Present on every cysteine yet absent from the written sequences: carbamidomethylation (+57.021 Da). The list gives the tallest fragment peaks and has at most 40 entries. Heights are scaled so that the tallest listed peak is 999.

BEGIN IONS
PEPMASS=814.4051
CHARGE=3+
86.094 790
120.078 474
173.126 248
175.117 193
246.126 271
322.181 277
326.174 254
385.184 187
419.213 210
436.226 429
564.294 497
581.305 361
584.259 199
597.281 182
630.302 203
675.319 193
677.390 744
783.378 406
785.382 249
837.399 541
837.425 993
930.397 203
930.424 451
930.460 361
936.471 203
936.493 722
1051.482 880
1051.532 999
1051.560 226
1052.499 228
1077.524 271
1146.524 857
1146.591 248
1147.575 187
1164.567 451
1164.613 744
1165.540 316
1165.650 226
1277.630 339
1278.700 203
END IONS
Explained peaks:
- y1 +R, 175.12
- y2 +F, 322.18
- y3 +N, 436.23
- y4 +Q, 564.29
- y6 +CL, 837.40
- y6++, 419.21
- y7 +V, 936.47
- y8 +D, 1051.48
- y9 +L, 1164.57
- b9, 930.42
- y9-H2O, 1146.59
- y9-NH3, 1147.58
- b11-H2O, 1146.52
- internal-PSPEVS, 597.28
- L/I immonium, 86.09
- F immonium, 120.08
Candidate sequences:
  APSPEVSDFFSILDVCLQNFR	0.90
PTMs: only the fixed ones
Calculated monoisotopic mass: 2440.1733 Da
Share of listed intensity explained: 43%
Bond coverage: 9 of 20
Species: Homo sapiens
Precursor neutral mass: 2440.193 Da

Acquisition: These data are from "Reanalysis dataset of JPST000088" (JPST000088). Taxonomy: Homo sapiens. Peptides were generated by digestion with trypsin. Data were collected on TripleTOF 5600.